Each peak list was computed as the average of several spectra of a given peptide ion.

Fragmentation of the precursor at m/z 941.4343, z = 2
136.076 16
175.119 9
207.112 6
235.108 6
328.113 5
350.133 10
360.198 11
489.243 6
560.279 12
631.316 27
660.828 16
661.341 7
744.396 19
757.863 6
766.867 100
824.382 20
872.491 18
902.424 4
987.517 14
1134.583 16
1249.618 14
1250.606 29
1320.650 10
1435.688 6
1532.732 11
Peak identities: 136.076 (immonium Y), 175.119 (y1), 207.112 (a2), 235.108 (b2), 328.113 (internal DPD), 350.133 (b3), 360.198 (y3), 489.243 (y4), 560.279 (y5), 631.316 (y6), 660.828 (y12 2+), 661.341 (y12 2+ 13C), 744.396 (y7), 757.863 (y14-H2O 2+), 766.867 (y14 2+), 824.382 (y15 2+), 872.491 (y8), 987.517 (y9), 1134.583 (y10), 1249.618 (y11), 1320.650 (y12), 1435.688 (y13), 1532.732 (y14)
What it could be:
1. YADPDADFDKLAAEQGR (0.99)
Modified residues: none
Monoisotopic mass: 1880.8541 Da
Cleavages seen: 14 of 16
Source protein: Energy-dependent translational throttle protein EttA (ettA, P0A9W3)
Protein positions: 111-127
Species: Escherichia coli
Order not fixed by the main ion series: Y1-A2, Q15-G16

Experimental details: The biological source of the sample is Escherichia coli. Tandem mass spectra were obtained by HCD.